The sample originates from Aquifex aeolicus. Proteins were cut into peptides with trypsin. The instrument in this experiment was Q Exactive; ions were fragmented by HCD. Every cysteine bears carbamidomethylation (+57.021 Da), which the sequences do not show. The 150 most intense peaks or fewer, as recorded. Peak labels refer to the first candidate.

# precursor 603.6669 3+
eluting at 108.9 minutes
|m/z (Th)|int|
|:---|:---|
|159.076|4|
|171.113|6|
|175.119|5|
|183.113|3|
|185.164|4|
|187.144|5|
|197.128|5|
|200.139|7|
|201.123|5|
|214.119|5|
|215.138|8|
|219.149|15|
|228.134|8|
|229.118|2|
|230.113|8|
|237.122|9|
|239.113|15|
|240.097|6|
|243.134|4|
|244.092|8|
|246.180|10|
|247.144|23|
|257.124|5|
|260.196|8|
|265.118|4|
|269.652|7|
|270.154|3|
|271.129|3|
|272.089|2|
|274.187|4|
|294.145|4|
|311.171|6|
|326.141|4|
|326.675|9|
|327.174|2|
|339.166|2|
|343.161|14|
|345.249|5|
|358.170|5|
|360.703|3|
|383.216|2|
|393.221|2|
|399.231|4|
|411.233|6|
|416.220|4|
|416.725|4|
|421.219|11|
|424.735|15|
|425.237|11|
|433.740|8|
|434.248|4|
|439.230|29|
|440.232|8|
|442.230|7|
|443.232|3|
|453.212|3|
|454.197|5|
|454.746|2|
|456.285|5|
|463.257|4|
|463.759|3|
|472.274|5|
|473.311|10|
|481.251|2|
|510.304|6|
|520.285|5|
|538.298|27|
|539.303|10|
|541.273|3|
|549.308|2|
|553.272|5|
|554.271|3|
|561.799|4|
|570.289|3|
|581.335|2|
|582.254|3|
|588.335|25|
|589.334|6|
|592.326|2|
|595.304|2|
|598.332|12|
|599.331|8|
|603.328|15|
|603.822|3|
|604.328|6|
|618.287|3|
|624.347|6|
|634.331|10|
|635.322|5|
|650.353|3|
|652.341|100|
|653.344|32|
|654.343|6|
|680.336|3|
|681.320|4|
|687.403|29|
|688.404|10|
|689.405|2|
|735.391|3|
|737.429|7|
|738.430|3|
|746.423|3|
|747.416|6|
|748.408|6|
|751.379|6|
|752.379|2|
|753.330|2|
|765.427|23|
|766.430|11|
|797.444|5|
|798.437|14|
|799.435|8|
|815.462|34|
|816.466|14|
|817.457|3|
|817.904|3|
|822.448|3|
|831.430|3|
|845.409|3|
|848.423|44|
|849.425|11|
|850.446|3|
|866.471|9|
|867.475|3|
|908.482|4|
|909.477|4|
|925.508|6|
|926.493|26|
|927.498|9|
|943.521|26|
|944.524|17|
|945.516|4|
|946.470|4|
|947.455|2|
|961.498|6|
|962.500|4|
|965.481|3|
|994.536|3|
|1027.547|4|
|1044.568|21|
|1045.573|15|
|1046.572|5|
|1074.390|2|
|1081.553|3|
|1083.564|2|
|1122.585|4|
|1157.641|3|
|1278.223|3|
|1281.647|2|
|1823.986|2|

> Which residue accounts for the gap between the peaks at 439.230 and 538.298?
The gap comes to 99.068. The residue that fits is valine (V), residue mass 99.068.

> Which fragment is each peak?
| m/z | ion |
|---|---|
| 183.113 | int. SI-H2O |
| 187.144 | int. IT-CO |
| 197.128 | int. IT-H2O |
| 200.139 | int. NI-CO |
| 201.123 | int. SI |
| 214.119 | int. VN |
| 215.138 | int. IT |
| 228.134 | int. NI |
| 230.113 | int. TQ |
| 239.113 | b2 |
| 244.092 | int. DQ |
| 246.180 | y2 |
| 257.124 | int. QQ |
| 269.652 | b5++ |
| 270.154 | b5++ iso1 |
| 326.675 | b6++ |
| 327.174 | b6++ iso1 |
| 343.161 | int. QVD |
| 345.249 | y3 |
| 358.170 | int. TQQ |
| 383.216 | b7++ |
| 399.231 | y7-H2O++ |
| 411.233 | a4 |
| 421.219 | b4-H2O |
| 424.735 | b8-H2O++ |
| 425.237 | b8-H2O++ iso1 |
| 433.740 | b8++ |
| 439.230 | b4 |
| 440.232 | b4 iso1 |
| 442.230 | int. VDQV |
| 443.232 | int. VDQV iso1 |
| 456.285 | y4-NH3 |
| 463.257 | y8-H2O++ |
| 463.759 | y8-H2O++ iso1 |
| 473.311 | y4 |
| 510.304 | a5 |
| 520.285 | b5-H2O |
| 538.298 | b5 |
| 539.303 | b5 iso1 |
| 561.799 | b10++ |
| 588.335 | y5 |
| 589.334 | y5 iso1 |
| 624.347 | a6 |
| 634.331 | b6-H2O |
| 635.322 | b6-NH3 |
| 652.341 | b6 |
| 653.344 | b6 iso1 |
| 654.343 | b6 iso2 |
| 687.403 | y6 |
| 688.404 | y6 iso1 |
| 689.405 | y6 iso2 |
| 737.429 | a7 |
| 738.430 | a7 iso1 |
| 747.416 | b7-H2O |
| 765.427 | b7 |
| 766.430 | b7 iso1 |
| 797.444 | y7-H2O |
| 798.437 | y7-NH3 |
| 799.435 | y7-NH3 iso1 |
| 815.462 | y7 |
| 816.466 | y7 iso1 |
| 866.471 | b8 |
| 867.475 | b8 iso1 |
| 925.508 | y8-H2O |
| 926.493 | y8-NH3 |
| 927.498 | y8-NH3 iso1 |
| 943.521 | y8 |
| 944.524 | y8 iso1 |
| 994.536 | b9 |
| 1027.547 | y9-NH3 |
| 1044.568 | y9 |
| 1045.573 | y9 iso1 |
| 1046.572 | y9 iso2 |
| 1122.585 | b10 |
| 1157.641 | y10 |

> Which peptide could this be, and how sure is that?
- HTSIVNITQQVDQVVK (0.99)

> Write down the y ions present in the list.
y2, y3, y4, y5, y6, y7, y8, y9 and y10.

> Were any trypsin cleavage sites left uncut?
The peptide contains none.